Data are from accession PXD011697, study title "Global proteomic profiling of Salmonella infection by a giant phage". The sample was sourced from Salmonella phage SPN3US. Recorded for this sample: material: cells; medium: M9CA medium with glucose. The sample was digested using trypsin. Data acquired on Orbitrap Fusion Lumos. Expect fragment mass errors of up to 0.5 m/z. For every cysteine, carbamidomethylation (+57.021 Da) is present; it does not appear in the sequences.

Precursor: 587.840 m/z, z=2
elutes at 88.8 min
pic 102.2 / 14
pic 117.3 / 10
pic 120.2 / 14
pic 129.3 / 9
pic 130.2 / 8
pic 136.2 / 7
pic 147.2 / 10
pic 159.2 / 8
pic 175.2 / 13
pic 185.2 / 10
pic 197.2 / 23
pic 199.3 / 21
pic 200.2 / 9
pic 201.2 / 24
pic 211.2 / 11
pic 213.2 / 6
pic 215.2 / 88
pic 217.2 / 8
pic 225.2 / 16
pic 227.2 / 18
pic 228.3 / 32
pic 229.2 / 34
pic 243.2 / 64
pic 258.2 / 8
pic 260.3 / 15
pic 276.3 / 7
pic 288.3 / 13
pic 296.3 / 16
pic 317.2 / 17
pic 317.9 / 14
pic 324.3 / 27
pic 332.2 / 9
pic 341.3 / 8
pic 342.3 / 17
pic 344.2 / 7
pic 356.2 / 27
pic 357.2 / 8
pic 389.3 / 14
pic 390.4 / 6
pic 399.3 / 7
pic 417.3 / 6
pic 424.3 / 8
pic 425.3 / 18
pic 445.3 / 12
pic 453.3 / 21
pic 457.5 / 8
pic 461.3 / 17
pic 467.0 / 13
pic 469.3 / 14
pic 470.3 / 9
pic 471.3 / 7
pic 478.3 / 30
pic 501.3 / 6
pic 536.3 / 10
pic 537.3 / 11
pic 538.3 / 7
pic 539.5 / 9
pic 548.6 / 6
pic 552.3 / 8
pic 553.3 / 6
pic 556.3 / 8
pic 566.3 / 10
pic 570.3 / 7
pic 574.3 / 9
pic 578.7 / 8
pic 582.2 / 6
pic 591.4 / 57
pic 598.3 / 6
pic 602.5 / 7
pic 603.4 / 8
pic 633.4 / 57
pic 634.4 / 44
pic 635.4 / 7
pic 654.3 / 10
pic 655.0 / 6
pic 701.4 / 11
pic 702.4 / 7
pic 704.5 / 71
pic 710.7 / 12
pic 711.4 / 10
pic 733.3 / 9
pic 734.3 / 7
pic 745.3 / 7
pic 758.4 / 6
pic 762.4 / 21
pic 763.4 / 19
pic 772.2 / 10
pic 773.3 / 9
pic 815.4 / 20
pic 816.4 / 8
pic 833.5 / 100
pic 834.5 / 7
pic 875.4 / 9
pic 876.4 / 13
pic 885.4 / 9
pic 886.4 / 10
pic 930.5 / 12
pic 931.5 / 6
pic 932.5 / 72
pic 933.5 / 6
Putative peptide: ELVELLW[+31.9898]LK
Posterior probability: 0.90
Other possibilities: none close
Modified residues: dioxidation on W7 | Formula: C56H91N11O16 | Explained intensity: 44% | Backbone bonds with an ion: 7 of 8 | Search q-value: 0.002
Explained peaks: y6 at 833.5 | a2 at 215.2 | y7 at 932.5 | y5 at 704.5 | b2 at 243.2 | y4 at 591.4 | y3 at 478.3 | b3-H2O at 324.3 | b4-H2O at 453.3 | y6-H2O at 815.4 | y3-NH3 at 461.3 | b3 at 342.3 | b2-H2O at 225.2 | y4++ at 296.3 | y2 at 260.3 | y7++ at 467.0 | b5-H2O at 566.3 | y1 at 147.2 | y4-NH3 at 574.3 | y6-H2O isotope at 816.4 | a5 at 556.3 | y6 isotope at 834.5 | b4 at 471.3 | y7 isotope at 933.5 | y6++ at 417.3